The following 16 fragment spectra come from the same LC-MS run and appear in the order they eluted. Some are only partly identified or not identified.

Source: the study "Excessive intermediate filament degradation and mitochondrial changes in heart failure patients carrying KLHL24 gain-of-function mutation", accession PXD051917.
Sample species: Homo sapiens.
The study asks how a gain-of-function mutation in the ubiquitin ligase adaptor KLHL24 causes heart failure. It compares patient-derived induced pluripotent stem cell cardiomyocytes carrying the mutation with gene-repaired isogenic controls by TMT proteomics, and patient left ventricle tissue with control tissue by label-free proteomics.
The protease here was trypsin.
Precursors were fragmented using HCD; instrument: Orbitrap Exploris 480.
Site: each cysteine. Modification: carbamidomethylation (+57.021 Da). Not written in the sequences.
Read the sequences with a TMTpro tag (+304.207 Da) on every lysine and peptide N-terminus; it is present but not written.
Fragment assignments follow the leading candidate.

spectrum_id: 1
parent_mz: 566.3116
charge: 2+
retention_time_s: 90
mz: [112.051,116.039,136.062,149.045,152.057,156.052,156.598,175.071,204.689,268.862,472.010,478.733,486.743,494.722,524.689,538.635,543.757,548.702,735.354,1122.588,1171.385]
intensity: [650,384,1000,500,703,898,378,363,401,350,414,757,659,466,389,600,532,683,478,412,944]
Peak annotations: none made
Sequences that fit: unassigned

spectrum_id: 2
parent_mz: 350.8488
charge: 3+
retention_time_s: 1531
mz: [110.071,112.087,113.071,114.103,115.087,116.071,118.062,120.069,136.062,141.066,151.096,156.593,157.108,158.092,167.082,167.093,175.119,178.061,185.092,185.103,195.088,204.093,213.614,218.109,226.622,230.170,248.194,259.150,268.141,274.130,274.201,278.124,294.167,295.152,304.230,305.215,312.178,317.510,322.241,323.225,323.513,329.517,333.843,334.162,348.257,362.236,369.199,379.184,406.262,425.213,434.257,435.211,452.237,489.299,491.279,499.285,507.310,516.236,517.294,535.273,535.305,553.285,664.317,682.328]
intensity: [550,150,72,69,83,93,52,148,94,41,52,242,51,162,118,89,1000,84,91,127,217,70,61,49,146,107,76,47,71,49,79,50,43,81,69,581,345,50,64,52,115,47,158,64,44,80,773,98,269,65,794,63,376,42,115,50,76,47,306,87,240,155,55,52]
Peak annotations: none made
Sequences that fit: no reliable match

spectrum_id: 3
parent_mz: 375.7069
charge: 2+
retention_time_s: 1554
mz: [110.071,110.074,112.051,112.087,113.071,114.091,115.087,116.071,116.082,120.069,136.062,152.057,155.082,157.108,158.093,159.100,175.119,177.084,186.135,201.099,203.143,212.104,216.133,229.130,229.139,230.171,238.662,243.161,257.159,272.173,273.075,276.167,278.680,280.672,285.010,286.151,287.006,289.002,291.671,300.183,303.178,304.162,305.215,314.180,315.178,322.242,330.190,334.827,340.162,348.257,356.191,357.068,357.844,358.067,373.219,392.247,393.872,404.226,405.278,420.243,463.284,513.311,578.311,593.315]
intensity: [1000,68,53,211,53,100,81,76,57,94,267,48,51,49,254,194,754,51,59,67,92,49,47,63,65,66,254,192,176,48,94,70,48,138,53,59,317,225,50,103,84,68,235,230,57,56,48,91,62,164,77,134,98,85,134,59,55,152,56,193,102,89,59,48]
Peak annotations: none made
Sequences that fit: no peptide assigned

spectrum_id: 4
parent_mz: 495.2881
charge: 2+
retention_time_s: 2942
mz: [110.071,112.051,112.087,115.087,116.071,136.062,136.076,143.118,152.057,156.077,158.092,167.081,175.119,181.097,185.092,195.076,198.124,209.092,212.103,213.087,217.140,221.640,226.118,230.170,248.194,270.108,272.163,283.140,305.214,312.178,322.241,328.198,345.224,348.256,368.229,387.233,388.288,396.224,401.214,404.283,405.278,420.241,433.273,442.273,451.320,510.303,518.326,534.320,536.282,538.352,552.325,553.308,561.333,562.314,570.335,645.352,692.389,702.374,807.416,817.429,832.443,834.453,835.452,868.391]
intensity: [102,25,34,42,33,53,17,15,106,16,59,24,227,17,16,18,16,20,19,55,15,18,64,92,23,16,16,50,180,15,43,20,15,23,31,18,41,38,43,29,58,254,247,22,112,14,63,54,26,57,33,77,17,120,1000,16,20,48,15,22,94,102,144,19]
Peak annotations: none made
Sequences that fit: no reliable match

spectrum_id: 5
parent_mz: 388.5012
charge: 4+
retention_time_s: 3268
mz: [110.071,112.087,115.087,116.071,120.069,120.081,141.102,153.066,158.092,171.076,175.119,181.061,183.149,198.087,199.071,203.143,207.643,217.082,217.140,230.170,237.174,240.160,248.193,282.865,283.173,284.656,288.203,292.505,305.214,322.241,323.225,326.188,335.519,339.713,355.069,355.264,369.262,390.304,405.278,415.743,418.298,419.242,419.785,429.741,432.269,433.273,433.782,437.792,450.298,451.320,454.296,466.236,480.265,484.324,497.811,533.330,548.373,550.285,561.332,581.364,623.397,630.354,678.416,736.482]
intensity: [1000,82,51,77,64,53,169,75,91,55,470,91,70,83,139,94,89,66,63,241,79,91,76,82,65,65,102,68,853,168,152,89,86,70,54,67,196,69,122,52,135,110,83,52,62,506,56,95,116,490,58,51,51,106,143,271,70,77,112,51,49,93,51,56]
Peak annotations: none made
Sequences that fit: unknown

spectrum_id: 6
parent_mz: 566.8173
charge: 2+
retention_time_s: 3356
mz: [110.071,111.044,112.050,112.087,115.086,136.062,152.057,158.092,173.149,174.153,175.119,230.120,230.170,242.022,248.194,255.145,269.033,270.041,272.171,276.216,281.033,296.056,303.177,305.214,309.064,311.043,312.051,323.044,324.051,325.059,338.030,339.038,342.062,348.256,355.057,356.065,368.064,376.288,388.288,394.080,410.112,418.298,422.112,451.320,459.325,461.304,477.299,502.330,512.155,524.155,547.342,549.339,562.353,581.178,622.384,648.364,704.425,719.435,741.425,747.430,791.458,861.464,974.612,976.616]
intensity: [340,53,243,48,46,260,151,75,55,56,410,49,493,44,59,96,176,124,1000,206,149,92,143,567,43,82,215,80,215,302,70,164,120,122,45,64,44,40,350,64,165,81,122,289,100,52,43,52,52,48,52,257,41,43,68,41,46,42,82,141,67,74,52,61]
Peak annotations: y1 +R (175.119) | y2 +P (272.171) | b1 +L (418.298) | b2 +E (547.342) | b5 +AQD (861.464) | y1-NH3 (158.092) | y2-NH3 (255.145) | imm R-NH3 (112.087) | whole tag (305.214)
Sequences that fit:
* LEAQDPR (prob. 30%)

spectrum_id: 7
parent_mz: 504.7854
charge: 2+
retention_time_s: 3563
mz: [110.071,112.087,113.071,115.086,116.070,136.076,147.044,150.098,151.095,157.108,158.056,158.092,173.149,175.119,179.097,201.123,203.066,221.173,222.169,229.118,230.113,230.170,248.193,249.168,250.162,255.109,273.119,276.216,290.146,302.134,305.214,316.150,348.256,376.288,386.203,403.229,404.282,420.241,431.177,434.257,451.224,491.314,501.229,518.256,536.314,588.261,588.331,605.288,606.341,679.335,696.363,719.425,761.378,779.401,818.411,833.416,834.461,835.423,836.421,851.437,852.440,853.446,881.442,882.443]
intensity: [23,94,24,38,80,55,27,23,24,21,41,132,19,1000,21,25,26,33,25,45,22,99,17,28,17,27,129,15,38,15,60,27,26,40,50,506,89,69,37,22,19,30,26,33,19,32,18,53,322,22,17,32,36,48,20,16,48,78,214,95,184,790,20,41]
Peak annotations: none made
Sequences that fit: unassigned

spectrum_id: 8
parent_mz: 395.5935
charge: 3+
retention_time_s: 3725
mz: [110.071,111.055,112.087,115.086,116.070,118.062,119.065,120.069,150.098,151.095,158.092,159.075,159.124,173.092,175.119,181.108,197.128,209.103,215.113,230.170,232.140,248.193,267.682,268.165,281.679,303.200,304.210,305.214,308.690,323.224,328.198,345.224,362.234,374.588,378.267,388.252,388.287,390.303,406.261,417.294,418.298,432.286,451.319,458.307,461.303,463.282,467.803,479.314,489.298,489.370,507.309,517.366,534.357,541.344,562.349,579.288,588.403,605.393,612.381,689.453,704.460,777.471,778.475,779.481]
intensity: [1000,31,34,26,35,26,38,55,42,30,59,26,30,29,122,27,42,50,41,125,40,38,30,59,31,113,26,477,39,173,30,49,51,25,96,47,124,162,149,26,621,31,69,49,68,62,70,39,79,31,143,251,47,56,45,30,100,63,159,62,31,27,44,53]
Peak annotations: none made
Sequences that fit: unknown

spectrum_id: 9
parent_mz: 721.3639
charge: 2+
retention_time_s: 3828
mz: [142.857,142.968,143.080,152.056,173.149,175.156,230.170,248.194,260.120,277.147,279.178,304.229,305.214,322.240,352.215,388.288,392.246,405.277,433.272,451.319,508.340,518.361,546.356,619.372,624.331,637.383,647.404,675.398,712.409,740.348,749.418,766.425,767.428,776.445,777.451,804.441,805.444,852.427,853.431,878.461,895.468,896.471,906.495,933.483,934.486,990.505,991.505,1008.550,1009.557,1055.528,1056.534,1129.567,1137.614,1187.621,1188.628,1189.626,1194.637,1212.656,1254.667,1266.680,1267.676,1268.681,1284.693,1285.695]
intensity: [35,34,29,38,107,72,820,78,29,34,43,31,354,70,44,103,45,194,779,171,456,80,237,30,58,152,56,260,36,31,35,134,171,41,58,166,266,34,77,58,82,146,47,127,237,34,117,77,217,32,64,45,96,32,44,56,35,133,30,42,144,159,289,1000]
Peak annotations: none made
Sequences that fit: not identified

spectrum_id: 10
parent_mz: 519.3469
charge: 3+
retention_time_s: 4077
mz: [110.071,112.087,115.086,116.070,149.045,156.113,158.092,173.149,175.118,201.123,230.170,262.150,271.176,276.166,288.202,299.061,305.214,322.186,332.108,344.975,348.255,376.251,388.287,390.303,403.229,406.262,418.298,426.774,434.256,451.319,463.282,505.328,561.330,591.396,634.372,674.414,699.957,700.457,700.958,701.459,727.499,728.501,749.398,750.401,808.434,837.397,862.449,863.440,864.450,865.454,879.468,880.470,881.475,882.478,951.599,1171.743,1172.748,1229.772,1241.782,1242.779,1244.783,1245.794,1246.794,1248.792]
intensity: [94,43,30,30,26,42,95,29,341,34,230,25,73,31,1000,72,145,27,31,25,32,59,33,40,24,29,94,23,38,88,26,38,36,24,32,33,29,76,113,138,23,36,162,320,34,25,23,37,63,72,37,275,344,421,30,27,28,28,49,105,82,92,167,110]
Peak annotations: none made
Sequences that fit: not identified

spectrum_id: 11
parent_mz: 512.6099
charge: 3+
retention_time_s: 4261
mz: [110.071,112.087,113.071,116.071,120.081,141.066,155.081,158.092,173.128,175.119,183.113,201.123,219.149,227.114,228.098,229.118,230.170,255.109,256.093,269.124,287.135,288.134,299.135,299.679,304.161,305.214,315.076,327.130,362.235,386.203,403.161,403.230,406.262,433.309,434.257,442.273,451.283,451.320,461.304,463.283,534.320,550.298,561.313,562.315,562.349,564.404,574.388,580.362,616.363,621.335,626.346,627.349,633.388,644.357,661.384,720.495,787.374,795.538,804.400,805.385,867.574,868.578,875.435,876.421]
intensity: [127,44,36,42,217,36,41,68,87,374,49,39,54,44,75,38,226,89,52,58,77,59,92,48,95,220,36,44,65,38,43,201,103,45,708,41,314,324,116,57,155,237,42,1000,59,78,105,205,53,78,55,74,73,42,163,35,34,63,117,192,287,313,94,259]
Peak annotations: none made
Sequences that fit: unidentified

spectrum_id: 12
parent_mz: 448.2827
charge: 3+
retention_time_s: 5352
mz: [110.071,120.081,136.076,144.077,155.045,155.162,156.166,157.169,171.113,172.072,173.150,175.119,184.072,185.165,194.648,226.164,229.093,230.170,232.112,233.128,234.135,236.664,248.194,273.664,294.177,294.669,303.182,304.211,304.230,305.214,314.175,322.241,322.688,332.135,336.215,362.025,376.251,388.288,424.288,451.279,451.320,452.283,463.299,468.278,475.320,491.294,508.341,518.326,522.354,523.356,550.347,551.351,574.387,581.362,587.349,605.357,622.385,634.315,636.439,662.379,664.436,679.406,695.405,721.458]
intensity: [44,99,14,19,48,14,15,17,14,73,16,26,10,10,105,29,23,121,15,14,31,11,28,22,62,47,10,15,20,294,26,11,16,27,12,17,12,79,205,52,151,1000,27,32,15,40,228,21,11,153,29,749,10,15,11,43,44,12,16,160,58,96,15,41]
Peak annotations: none made
Sequences that fit: unidentified

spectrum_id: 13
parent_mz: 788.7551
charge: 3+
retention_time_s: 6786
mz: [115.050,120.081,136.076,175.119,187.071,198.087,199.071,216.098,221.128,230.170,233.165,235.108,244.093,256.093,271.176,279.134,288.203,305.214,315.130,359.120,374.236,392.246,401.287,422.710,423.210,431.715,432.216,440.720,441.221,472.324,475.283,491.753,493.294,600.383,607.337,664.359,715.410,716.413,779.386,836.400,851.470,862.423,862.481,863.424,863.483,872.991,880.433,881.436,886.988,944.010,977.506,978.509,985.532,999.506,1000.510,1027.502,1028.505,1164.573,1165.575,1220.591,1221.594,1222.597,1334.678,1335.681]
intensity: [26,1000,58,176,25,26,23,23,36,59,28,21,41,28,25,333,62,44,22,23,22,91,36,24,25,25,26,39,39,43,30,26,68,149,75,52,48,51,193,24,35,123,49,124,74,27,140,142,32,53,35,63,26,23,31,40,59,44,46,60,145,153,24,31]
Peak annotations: none made
Sequences that fit: none found
Part of the spectrum fits: STNGDTFLGGEDFDQALLR (3+, m/z 787.39): y1 (175.119) | y2 (288.203) | y3 (401.287) | y4 (472.324) | b2 (493.294) | y5 (600.383) | b3 (607.337) | b4 (664.359) | y6 (715.410) | b5 (779.386) | y7 (862.481) | b6 (880.433) | y8 (977.506) | b7 (1027.502) | y11 (1220.591)

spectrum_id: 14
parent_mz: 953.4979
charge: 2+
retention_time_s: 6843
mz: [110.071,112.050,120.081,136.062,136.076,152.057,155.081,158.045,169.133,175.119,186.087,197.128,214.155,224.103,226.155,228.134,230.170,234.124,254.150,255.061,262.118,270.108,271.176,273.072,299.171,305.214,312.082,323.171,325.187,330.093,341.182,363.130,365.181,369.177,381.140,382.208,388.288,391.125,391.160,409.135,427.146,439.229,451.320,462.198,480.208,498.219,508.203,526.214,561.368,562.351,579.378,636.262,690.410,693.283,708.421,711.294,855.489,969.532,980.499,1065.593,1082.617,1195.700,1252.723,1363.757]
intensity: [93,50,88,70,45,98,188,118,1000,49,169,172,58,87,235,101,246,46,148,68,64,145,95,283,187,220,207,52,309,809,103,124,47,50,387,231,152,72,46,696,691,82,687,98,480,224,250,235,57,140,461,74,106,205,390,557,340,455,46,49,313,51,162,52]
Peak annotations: none made
Sequences that fit: no confident match

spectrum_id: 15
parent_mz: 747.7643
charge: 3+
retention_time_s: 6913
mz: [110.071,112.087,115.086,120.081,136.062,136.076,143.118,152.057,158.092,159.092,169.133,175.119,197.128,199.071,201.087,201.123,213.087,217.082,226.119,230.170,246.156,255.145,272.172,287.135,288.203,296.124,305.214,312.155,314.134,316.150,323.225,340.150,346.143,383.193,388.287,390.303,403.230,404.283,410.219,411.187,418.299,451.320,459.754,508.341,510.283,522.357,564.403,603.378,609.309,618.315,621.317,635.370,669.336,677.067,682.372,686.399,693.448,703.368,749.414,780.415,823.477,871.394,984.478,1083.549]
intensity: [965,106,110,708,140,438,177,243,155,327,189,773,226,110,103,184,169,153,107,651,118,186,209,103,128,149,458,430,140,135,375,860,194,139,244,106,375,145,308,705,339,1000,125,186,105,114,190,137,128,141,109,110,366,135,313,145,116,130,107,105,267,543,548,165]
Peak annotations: none made
Sequences that fit: unknown

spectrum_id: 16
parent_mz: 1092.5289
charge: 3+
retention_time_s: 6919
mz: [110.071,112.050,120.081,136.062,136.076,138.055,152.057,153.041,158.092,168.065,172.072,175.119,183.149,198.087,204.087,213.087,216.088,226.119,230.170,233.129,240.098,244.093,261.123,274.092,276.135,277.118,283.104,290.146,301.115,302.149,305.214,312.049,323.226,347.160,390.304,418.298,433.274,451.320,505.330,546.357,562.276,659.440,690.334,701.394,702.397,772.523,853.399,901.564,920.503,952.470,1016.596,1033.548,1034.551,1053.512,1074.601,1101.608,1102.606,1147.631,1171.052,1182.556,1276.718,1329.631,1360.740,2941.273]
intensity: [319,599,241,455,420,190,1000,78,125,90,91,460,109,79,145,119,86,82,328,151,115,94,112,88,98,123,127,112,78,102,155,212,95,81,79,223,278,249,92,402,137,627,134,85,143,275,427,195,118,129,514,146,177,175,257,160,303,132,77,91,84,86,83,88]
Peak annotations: none made
Sequences that fit: unidentified